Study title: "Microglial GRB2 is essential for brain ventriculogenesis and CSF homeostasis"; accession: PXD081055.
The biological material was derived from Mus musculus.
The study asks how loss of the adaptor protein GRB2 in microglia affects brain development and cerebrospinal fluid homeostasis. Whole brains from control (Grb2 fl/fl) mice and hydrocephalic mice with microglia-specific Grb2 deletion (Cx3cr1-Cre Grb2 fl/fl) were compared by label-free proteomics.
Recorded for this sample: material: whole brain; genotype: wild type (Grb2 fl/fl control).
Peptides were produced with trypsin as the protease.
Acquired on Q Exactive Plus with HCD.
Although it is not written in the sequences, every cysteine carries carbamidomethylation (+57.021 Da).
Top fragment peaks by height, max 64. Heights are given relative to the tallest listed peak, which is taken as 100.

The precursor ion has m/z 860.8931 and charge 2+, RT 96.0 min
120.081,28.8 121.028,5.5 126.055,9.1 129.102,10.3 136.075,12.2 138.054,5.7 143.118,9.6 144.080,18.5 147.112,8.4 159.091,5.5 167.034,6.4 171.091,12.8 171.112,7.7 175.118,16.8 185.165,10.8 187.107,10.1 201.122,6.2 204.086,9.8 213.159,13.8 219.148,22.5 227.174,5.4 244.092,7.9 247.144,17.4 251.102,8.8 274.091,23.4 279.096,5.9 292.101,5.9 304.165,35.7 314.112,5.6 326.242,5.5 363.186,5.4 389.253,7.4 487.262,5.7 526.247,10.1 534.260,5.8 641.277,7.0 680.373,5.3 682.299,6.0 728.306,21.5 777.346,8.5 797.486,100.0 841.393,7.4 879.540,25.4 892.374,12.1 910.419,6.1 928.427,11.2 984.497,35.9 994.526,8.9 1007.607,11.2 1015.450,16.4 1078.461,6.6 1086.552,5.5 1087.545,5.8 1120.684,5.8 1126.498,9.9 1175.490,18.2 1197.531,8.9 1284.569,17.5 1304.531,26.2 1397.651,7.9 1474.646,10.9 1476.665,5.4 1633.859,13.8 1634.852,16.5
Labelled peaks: 147.11 is y(1), 363.19 is y(3), 526.25 is y(4), 641.28 is y(5), 728.31 is y(6), 841.39 is y(7), 928.43 is y(8), 1015.45 is y(9), 1175.49 is y(10), 1304.53 is y(11), 1474.65 is y(13), 247.14 is b(2), 304.17 is b(3), 129.10 is y(1)-H2O, 910.42 is y(8)-H2O, 219.15 is a(2), 120.08 is immonium F, 136.08 is immonium Y
Sequences that fit:
#1 VFGIECSSISDYSEK | very high, 99%
PTMs: only the fixed ones; Formula: C74H113N17O28S; Calculated mass: 1719.7662 Da; Precursor mass error: +3.2 ppm; Intensity explained: 33%; Bond coverage: 12 of 14; Protein match: Protein arginine N-methyltransferase 8 (Prmt8, Q6PAK3); Position in protein: 137-151; Measured neutral mass: 1719.772 Da; Order not shown by the fragments: V1-F2, S13-E14